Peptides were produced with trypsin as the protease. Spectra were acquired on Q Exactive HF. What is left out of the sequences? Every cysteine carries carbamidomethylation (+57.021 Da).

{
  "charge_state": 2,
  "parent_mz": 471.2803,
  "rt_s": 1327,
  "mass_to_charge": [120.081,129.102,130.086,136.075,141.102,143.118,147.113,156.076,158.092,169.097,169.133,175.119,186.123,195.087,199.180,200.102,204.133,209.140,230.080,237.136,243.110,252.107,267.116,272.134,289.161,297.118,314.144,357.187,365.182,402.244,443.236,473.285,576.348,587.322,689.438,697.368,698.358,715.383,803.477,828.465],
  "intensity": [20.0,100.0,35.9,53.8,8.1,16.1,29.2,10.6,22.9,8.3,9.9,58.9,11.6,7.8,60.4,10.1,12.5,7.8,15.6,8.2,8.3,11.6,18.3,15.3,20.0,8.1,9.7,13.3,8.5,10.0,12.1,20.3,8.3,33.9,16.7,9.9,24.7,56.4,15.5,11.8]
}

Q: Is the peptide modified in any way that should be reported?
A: Nope.

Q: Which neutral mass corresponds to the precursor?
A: Multiplying (m/z − 1.00728) by 2 gives a neutral mass of 940.546 Da.

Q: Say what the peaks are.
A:
* 175.119 = y1
* 289.161 = y2
* 402.244 = y3
* 473.285 = y4
* 587.322 = y5
* 715.383 = y6
* 828.465 = y7
* 158.092 = y1-NH3
* 272.134 = y2-NH3
* 698.358 = y6-NH3
* 199.180 = a2
* 314.144 = int(QNA)

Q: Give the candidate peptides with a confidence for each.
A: IIQNAINR
Assignment confidence: firm, 99%
Alternative assignments: none

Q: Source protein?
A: Exported polysaccharide deacetylase (PMI3179, B4F135, Proteus mirabilis), residues 113 to 120.

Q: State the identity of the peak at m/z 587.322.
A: The ion y5 accounts for m/z 587.322: the last 5 residues (NAINR), charge 1+.